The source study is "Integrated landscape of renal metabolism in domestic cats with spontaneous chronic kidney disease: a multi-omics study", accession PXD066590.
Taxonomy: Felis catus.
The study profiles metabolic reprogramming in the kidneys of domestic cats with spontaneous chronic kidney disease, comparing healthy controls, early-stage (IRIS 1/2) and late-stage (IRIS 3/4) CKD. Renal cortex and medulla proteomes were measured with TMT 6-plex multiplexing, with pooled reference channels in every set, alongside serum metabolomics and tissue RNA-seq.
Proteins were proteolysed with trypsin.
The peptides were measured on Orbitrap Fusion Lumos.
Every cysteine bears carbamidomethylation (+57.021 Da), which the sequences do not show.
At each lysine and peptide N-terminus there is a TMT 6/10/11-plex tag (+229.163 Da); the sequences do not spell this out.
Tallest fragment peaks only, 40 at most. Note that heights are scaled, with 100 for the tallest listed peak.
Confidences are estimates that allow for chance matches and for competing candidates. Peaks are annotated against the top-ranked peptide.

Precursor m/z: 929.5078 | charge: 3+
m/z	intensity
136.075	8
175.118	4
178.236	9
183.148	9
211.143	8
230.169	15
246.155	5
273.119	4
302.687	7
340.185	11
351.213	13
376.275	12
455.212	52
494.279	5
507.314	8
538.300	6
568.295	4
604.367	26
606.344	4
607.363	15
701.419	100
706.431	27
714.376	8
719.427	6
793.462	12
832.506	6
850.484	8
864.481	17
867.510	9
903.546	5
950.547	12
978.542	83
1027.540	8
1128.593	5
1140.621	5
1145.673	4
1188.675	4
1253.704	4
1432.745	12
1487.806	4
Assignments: 376.28 [y1 +K]; 507.31 [y2 +M]; 604.37 [y3 +P]; 302.69 [y3^2]; 701.42 [y4 +P]; 351.21 [y4^2]; 864.48 [y5 +Y]; 1027.54 [y6 +Y]; 1128.59 [y7 +T]; 494.28 [b2 +TY]; 607.36 [b3 +L]; 706.43 [b4 +V]; 793.46 [b5 +S]; 850.48 [b6 +G]; 978.54 [b7 +Q]; 1188.68 [b9 +PL]; 1432.75 [b11 +ED]; 950.55 [a7]; 183.15 [int. PL-28]; 211.14 [int. PL]; 273.12 [int. SGQ]; 340.19 [int. PLE]; 455.21 [int. PLED]; 568.30 [int. PLEDI]; 136.08 [imm Y]; 230.17 [tag ion]
Candidate: TYLVSGQPLEDIITYYPPMK
P(correct): 99%
Chemical formula: C125[13C]8H206N24[15N]2O36S
Calculated mass: 2785.5018 Da
Mass error: -0.1 ppm
Explained intensity: 86%
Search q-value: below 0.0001
From protein: Prostaglandin E synthase 2 (PTGES2, A0ABI7YMH3)
Location: 197-216
Precursor neutral mass: 2785.502 Da